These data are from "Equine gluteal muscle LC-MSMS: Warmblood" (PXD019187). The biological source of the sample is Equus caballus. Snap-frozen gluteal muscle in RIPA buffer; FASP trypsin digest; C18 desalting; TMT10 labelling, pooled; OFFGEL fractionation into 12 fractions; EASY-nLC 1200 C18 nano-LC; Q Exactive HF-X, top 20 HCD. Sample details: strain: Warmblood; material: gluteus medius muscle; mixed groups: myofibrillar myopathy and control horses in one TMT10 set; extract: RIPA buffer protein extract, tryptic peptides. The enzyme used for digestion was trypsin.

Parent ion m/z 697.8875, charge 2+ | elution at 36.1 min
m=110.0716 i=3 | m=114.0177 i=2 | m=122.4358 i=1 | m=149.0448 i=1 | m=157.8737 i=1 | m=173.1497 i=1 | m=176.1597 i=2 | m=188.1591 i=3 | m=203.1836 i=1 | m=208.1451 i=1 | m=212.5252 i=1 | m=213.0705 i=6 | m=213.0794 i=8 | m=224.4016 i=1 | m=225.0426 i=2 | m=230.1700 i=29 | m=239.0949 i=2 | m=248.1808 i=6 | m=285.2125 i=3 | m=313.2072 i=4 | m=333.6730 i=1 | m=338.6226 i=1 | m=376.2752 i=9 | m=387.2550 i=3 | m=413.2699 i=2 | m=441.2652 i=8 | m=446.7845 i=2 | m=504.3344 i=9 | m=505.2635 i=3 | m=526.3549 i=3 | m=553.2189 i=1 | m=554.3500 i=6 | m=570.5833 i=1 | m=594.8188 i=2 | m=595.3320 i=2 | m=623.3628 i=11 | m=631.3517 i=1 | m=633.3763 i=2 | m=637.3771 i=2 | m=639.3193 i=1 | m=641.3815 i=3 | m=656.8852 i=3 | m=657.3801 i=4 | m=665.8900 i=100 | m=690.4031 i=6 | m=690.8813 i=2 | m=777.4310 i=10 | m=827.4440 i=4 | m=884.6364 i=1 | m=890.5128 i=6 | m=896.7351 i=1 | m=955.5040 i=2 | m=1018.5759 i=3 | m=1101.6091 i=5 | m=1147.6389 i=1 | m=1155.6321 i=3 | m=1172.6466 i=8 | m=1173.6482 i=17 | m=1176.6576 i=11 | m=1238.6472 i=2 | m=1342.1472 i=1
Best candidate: [TMT6plex]-M[Oxidation]QLSGEGAK[TMT6plex] (90%)
Mods: a TMT 6/10/11-plex tag on the N-terminus, oxidation on M1 and a TMT 6/10/11-plex tag on K9; Calculated monoisotopic mass: 1393.7641 Da; Mass error: -2.6 ppm; Bonds covered: 7 of 8
Peak identities:
* 376.2752 = y1 +K[TMT6plex]
* 504.3344 = y3 +GA
* 633.3763 = y4 +E
* 690.4031 = y5 +G
* 777.4310 = y6 +S
* 890.5128 = y7 +L
* 1018.5759 = y8 +Q
* 505.2635 = b2 +[TMT6plex]-M[Oxidation]Q
* 441.2652 = b2-CH4SO
* 554.3500 = b3-CH4SO
* 641.3815 = b4-CH4SO
* 827.4440 = b6-CH4SO
* 955.5040 = b8-CH4SO
* 665.8900 = parent-CH4SO++
* 230.1700 = tag ion